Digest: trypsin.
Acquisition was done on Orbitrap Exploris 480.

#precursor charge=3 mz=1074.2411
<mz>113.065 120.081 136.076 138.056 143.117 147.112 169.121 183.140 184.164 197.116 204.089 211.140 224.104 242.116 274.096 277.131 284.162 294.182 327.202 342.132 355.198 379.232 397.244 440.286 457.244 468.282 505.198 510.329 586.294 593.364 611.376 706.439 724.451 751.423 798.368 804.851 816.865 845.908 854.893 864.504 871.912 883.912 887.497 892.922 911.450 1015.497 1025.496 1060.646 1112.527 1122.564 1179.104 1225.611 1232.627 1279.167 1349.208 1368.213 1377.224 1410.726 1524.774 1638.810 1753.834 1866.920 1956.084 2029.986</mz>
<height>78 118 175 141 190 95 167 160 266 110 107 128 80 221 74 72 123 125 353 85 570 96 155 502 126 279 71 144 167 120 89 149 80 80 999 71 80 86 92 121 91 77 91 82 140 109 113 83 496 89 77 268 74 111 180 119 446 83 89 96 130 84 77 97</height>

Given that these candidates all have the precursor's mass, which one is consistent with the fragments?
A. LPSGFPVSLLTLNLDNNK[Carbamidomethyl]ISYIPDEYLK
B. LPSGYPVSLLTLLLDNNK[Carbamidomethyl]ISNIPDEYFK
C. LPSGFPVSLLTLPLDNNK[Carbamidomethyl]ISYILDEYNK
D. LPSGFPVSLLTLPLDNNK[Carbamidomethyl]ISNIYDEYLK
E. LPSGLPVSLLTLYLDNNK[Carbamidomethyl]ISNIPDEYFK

(E)

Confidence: fairly confident, 90%
Peaks accounted for:
| m/z | ion |
|---|---|
| 120.081 | imm F |
| 136.076 | imm Y |
| 147.112 | y1 |
| 284.162 | int. PVS |
| 294.182 | y2 |
| 327.202 | a4 |
| 342.132 | int. PDE |
| 355.198 | b4 |
| 397.244 | int. LPVS |
| 440.286 | a5 |
| 457.244 | y3 |
| 468.282 | b5 |
| 510.329 | int. PVSLL |
| 611.376 | int. PVSLLT |
| 798.368 | y6 |
| 911.450 | y7 |
| 1015.497 | y16(2+) |
| 1025.496 | y8 |
| 1060.646 | b11-H2O |
| 1112.527 | y9 |
| 1122.564 | y18(2+) |
| 1179.104 | y19(2+) |
| 1225.611 | y10 |
| 1279.167 | y21(2+) |
| 1368.213 | y23-H2O(2+) |
| 1377.224 | y23(2+) |
| 1410.726 | y11 |
| 1524.774 | y12 |
| 1638.810 | y13 |
| 1753.834 | y14 |
| 1866.920 | y15 |
| 2029.986 | y16 |